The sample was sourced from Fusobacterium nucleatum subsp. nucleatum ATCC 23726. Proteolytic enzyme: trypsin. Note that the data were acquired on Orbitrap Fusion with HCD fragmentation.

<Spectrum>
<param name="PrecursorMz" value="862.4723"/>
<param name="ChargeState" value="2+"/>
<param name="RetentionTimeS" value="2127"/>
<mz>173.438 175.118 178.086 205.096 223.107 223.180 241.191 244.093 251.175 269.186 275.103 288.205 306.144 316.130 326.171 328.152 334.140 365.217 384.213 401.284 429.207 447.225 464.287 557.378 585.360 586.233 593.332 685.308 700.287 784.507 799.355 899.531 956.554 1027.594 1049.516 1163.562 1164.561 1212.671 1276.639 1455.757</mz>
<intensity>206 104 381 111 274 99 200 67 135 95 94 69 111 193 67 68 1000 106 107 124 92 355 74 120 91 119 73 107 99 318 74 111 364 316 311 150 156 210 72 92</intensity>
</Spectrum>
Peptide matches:
1. (ac)-LLDQGQAGDNIGVLLR (80%)
Ion assignments: 175.12: y1 | 241.19: a2 | 244.09: internal-AGD | 251.18: b2-H2O | 269.19: b2 | 288.21: y2 | 384.21: b3 | 401.28: y3 | 557.38: y5 | 784.51: y7 | 899.53: y8 | 956.55: y9 | 1027.59: y10 | 1212.67: y12 | 1455.76: y14